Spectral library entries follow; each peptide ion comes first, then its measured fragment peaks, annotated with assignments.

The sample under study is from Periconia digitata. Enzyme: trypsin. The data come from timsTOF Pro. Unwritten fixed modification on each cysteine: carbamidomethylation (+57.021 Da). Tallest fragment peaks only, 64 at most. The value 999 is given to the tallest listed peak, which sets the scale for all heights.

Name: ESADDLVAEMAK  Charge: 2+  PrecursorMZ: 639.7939
2086.979 17
1278.582 263 prec
1259.628 42
1242.563 73
1159.537 25
1149.541 51 y11
1062.510 322 y10
1061.434 73 b10
991.475 517 y9
973.463 45 y9-H2O
912.391 40 b9-H2O
876.447 469 y8
858.442 34 y8-H2O
844.399 17
801.357 25 b8
783.346 96 b8-H2O
765.339 29
761.416 525 y7
730.321 36 b7
714.327 34
712.311 231 b7-H2O
702.320 32 a7
695.299 21
666.306 33
659.345 21
658.322 40
650.335 81
648.331 890 y6
643.299 18
631.261 135 b6
613.242 315 b6-H2O
603.257 38 a6
595.231 88
585.248 93
575.777 24
567.236 58
555.258 17
549.263 999 y5
544.218 18
518.168 58 b5
514.240 31
502.188 42
500.159 598 b5-H2O
486.241 23
484.203 23
482.147 63
478.228 193 y4
474.199 28
472.165 22
460.220 39 y4-H2O
454.158 30
443.207 32 int. DDLV
415.179 26 int. ADDL
403.151 55 b4
389.126 27 int. SADD
385.136 62 b4-H2O
351.184 24
349.187 130 y3
344.148 35
339.127 47
332.125 21 int. AEM
302.096 21 int. ADD
270.104 43 b3-H2O
217.079 24 b2
Chance of being right: 99%